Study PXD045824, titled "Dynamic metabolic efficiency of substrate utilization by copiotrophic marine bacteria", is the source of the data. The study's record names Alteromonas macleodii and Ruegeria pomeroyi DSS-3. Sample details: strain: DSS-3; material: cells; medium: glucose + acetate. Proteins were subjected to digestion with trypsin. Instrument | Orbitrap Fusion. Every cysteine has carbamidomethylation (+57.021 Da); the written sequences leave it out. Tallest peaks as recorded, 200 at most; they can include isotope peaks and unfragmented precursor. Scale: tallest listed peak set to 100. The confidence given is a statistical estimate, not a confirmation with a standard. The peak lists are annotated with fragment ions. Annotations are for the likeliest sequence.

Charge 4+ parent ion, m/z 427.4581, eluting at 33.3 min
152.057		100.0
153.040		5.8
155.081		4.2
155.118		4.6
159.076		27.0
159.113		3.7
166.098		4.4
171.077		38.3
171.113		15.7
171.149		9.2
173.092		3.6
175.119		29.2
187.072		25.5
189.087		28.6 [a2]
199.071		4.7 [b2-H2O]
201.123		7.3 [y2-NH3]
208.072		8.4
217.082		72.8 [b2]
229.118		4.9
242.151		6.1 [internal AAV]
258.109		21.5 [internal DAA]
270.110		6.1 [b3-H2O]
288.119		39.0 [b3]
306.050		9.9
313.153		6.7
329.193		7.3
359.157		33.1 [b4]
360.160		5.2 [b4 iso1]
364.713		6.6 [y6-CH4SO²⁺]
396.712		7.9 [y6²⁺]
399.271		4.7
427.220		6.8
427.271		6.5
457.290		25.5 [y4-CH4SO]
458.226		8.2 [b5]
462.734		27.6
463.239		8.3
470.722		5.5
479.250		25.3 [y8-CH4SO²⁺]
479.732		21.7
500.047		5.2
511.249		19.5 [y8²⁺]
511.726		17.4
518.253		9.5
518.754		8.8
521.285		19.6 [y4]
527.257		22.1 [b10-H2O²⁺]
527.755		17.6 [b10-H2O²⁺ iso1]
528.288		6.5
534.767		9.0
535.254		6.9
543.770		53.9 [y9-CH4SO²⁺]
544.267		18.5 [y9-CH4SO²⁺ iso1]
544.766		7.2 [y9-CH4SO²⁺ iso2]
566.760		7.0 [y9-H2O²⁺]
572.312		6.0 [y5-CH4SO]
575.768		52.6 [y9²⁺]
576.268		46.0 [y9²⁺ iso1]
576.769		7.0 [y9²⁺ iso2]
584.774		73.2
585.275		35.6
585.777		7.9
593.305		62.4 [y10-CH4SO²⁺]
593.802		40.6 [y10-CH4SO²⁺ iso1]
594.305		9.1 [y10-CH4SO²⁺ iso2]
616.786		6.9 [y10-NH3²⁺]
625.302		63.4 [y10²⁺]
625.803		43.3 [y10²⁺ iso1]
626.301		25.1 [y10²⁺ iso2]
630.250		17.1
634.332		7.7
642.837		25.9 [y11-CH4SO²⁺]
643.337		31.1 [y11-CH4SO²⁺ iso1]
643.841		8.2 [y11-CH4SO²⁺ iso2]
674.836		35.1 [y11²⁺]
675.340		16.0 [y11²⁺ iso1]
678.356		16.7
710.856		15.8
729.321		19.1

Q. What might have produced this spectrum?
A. TDAAVVENDRDM(+15.99)RAK, probability 99%

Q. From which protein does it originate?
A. Peptide/opine/nickel uptake family ABC transporter, periplasmic substrate-binding protein (SPO1543, Q5LT71, Ruegeria pomeroyi), residues 470 to 484.